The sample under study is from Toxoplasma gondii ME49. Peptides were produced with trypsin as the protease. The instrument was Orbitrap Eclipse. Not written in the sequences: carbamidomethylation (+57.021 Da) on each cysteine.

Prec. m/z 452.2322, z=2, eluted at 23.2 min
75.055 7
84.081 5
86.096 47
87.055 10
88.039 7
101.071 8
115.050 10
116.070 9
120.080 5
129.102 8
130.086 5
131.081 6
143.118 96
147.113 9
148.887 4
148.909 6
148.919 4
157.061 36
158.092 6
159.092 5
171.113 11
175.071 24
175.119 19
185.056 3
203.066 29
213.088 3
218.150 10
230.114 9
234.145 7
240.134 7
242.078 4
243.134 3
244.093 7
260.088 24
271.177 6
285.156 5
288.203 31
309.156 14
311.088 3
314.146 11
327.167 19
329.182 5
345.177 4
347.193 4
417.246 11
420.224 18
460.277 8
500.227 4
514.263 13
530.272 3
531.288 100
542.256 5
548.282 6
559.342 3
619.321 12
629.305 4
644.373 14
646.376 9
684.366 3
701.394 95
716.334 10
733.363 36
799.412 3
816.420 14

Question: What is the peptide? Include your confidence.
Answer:
* SDGINELR (0.99)

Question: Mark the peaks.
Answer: 175.119 is y1, 288.203 is y2, 417.246 is y3, 531.288 is y4, 644.373 is y5, 701.394 is y6, 816.420 is y7, 203.066 is b2, 260.088 is b3, 158.092 is y1-17, 271.177 is y2-17, 514.263 is y4-17, 684.366 is y6-17, 185.056 is b2-18, 242.078 is b3-18, 175.071 is a2, 143.118 is internal GI-28, 171.113 is internal GI, 243.134 is internal EL, 244.093 is internal NE, 285.156 is internal GIN, 86.096 is Imm-L/I, 87.055 is Imm-N, 88.039 is Imm-D

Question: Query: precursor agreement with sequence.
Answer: From the calculated m/z, 452.2302, an error of +4.5 ppm follows.

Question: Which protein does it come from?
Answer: Microtubule associated protein SPM2 (SPM2, S8GR18), residues 123 to 130.

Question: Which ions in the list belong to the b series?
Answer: b2 and b3.